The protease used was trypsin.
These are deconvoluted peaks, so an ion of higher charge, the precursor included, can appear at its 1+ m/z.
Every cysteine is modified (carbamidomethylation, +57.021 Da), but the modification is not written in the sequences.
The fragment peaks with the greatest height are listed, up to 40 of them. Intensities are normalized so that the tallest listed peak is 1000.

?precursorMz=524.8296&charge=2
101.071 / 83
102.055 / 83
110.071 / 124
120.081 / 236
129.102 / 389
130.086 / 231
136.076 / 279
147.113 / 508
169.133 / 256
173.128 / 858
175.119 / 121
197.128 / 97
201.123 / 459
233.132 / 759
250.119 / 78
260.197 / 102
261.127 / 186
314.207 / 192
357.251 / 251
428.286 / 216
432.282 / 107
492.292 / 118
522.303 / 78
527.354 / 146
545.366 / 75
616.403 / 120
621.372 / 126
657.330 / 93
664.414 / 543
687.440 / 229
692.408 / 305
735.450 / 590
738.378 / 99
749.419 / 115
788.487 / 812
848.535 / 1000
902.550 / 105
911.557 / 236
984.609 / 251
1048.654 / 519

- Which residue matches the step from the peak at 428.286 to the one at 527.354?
  Between the peaks lies a gap of 99.068, matching valine (V), for which the residue mass is 99.068.

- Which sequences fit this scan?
  SILAHVAPLK
Confidence in the match: 0.99

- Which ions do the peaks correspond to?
  848.535 y8
173.128 a2
735.450 y7
664.414 y6
1048.654 p
147.113 y1
201.123 b2
129.102 y1-H2O
692.408 b7
357.251 y3
130.086 y1-NH3
428.286 y4
314.207 b3
527.354 y5
621.372 b6
110.071 imm. H
902.550 b9
260.197 y2
522.303 b5

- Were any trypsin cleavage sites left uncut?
  Missed sites: 0.

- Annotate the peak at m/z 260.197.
  That's y2 at m/z 260.197, in other words the last 2 residues (LK), charge 1+.

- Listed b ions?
  b2, b3, b5, b6, b7 and b9.

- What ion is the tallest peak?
  The signal at m/z 848.535 corresponds to y8, namely the last 8 residues (LAHVAPLK), charge 1+.